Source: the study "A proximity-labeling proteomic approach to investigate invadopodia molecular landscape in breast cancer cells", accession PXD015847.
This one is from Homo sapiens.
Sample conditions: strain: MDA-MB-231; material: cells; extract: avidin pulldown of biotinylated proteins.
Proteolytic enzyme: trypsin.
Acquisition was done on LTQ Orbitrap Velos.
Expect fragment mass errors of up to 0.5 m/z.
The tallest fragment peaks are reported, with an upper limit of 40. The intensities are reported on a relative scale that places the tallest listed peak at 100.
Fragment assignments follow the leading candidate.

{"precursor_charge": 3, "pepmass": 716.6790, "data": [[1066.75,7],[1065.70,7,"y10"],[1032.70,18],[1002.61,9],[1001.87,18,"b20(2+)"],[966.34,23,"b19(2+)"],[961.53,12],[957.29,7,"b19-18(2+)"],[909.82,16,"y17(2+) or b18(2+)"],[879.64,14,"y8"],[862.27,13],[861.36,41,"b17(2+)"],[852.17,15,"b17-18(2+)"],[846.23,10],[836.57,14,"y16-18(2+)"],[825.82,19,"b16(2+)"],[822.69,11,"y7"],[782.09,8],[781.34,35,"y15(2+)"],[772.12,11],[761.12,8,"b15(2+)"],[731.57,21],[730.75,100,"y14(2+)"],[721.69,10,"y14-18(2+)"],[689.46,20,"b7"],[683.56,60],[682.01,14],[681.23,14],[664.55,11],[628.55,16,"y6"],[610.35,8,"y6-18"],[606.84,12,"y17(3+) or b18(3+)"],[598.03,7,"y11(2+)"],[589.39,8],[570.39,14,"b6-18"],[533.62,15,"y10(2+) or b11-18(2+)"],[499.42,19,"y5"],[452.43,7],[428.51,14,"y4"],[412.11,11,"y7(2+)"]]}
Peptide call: ASGDKETPPAEGEGH(cam)EAPIAK
Certainty: likely
Also possible: ASGDKETPPAEGE(cam)GHEAPIAK (long shot); ASGDKETPPAEGEGHE(cam)APIAK (long shot)
The peaks do not settle the modification site.
From protein: SH3 and PX domain-containing protein 2A (SH3PXD2A, Q5TCZ1)